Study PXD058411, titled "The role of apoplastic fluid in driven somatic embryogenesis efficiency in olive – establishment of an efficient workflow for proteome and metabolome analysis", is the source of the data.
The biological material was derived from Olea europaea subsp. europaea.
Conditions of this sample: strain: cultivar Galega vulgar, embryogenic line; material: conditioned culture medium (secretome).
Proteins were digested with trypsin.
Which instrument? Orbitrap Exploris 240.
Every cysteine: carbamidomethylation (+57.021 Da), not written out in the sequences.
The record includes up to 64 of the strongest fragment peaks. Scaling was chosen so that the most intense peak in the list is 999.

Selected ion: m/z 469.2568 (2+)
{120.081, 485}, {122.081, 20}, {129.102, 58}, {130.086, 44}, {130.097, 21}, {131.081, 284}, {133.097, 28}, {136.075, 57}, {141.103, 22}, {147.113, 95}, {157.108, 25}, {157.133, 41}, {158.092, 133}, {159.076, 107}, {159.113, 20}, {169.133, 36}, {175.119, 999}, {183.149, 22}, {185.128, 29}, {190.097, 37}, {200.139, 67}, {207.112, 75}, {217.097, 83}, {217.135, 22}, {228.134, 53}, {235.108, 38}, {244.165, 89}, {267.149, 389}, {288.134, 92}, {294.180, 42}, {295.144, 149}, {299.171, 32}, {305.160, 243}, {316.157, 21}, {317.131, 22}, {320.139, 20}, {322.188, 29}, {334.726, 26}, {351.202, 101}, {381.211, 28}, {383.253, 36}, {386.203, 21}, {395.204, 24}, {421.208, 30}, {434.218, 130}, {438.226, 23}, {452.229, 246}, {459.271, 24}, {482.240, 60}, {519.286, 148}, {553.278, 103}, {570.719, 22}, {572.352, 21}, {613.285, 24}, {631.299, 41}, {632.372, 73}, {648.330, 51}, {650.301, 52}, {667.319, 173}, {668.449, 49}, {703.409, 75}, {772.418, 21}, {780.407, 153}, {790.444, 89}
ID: FSALGLSSR (0.98)
PTMs: none | Formula: C41H68N12O13 | Calculated mass: 936.5029 Da | Intensity explained: 39% | Bonds covered: 5 of 8 | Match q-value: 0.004 | Species: Olea europaea | Residues whose order the peaks leave open: G5-S8
Peak labels:
  175.119 y1
  120.081 immonium F
  519.286 y5
  158.092 y1-17
  288.134 b3-18
  790.444 y8
  217.097 b2-18
  703.409 y7
  207.112 a2
  632.372 y6
  235.108 b2
  157.108 y1-18